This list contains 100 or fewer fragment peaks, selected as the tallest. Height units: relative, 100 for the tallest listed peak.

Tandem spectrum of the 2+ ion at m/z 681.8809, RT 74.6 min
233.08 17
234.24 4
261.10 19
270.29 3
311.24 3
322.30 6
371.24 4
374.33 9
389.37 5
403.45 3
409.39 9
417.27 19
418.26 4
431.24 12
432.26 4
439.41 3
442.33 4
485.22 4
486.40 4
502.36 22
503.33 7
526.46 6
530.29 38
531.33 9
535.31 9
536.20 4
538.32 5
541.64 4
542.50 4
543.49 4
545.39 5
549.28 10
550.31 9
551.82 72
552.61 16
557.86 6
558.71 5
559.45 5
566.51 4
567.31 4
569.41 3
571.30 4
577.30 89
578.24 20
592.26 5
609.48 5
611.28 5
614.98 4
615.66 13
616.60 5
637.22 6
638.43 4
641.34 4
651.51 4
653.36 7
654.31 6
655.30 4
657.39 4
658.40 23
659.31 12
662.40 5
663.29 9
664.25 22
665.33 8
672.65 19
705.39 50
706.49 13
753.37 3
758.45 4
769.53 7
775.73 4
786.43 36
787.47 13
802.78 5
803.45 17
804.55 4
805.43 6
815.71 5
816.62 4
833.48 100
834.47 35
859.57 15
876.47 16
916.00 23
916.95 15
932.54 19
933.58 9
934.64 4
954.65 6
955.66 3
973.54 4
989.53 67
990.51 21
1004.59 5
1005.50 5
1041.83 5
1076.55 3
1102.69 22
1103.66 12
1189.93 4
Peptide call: FIIGVQQPASFR, 0.50 or FILGVQQPASFR, 0.50
Mass alone cannot separate the I and L versions.
Fragment ions for the first candidate: 233.08 -> a2, 261.10 -> b2, 322.30 -> y2, 374.33 -> b3, 417.27 -> y7^2, 431.24 -> b4, 432.26 -> b4 13C, 502.36 -> a5, 530.29 -> b5, 531.33 -> b5 13C, 551.82 -> y10^2, 577.30 -> y5, 578.24 -> y5 13C, 641.34 -> b6-NH3, 658.40 -> b6, 659.31 -> b6 13C, 705.39 -> y6, 706.49 -> y6 13C, 758.45 -> a7, 769.53 -> b7-NH3, 786.43 -> b7, 787.47 -> b7 13C, 833.48 -> y7, 834.47 -> y7 13C, 932.54 -> y8, 933.58 -> y8 13C, 954.65 -> b9, 955.66 -> b9 13C, 989.53 -> y9, 990.51 -> y9 13C, 1102.69 -> y10, 1103.66 -> y10 13C

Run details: Origin (species): Myxococcus xanthus DK 1622. Proteomics of Myxococcus xanthus colony boundaries formed between wild-type DK1622 and the incompatible immunity mutant ΔMXAN_0049 on agar plates. Cells from the boundary zone are compared with cells from non-boundary interaction zones (DK1622 against DK1622 and ΔMXAN_0049 against ΔMXAN_0049), with three biological replicates each. Experimental condition: strain: DK1622; material: colony cells from interaction zone; medium: CTT agar (1.5%); pairing: wild type with wild type (non-boundary); genotype: wild type. The proteins underwent trypsin digestion. Recorded with CID fragmentation (instrument: LTQ Orbitrap Velos). Fragment masses are of low resolution, good to about 0.5 m/z.